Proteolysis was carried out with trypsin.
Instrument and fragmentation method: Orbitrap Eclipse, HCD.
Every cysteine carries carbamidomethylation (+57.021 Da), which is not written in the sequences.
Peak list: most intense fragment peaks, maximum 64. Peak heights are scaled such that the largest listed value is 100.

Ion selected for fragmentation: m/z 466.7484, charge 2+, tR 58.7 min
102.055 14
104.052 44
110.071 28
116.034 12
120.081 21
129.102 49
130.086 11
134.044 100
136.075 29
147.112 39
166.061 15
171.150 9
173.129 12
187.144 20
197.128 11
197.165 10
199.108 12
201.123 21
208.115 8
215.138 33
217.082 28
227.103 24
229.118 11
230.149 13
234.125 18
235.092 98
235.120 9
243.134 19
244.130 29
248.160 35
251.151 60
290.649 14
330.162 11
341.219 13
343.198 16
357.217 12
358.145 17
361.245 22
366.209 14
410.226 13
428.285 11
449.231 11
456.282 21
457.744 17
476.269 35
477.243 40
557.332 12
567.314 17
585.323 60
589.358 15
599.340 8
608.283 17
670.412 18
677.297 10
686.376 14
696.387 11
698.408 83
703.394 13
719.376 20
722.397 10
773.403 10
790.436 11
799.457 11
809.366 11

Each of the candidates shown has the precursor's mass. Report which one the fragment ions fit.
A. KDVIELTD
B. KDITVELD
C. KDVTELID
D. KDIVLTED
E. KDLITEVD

Best fit: A
Matches (b and y ions) = 8 for A, 6 for B, 5 for C, 6 for D and 4 for E.

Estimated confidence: high
Fragment assignments: y1 (134.04) | y2 (235.09) | b6 (698.41) | b5 (585.32) | b2 (244.13) | y2-H2O (217.08) | b2-NH3 (227.10) | b4 (456.28) | a6 (670.41) | precursor-H2O²⁺ (457.74) | b5-H2O (567.31) | b3 (343.20) | E immonium (102.06) | y1-H2O (116.03) | a5 (557.33) | a4 (428.29) | y3-H2O (330.16) | b7 (799.46)